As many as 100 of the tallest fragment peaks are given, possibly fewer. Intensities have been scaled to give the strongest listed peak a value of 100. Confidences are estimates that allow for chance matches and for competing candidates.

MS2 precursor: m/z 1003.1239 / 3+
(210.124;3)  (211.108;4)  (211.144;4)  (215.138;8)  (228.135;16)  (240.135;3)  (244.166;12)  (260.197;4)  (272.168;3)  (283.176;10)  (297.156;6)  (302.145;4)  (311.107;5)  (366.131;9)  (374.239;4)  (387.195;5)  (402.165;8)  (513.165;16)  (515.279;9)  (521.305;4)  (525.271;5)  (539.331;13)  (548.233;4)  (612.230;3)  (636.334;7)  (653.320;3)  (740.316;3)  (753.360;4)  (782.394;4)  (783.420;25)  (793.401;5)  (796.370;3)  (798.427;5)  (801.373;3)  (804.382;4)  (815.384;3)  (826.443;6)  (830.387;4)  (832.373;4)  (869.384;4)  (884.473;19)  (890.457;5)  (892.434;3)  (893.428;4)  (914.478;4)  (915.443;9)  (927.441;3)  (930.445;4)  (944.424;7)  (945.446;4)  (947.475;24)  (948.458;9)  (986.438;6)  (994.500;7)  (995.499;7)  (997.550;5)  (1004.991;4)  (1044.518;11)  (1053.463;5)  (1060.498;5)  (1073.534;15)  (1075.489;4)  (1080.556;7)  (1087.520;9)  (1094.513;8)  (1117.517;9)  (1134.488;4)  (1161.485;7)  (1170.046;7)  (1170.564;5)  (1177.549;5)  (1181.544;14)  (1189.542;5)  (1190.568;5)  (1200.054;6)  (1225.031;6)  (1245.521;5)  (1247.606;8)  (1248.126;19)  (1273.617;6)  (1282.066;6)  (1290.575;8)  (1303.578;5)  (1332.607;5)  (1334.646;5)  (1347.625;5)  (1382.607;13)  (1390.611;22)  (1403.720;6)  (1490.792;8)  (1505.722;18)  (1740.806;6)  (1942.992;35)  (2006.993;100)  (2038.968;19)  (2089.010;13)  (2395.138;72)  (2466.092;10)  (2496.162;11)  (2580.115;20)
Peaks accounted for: 244.17 (y2 +PK), 783.42 (y7), 884.47 (y8 +T), 997.55 (y9 +L), 1044.52 (y18++), 2395.14 (y21 +GSY), 1247.61 (y22++ +V), 366.13 (b3 +SDY), 513.17 (b4 +M(+15.99)), 612.23 (b5 +V), 1282.07 (b22++), 1117.52 (y19-NH3++), 1189.54 (y21-NH3++), 548.23 (b5-CH4SO)
Sequence: SDYM(+15.99)VGSYGPRPDEYEFLTPLEEAPK selected as M+1
Confidence in the match: 0.40
Not ruled out: other, probability 0.60
Precursor neutral mass: 3006.350 Da (M+1 peak)

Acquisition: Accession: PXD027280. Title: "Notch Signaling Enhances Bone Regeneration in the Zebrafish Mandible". Source species: Danio rerio. Experimental condition: material: regenerating mandible tissue. Protease used: trypsin. Mass spectrometer used: Q Exactive HF. Where isotope peaks gave a fragment's charge, it was converted to its singly charged m/z.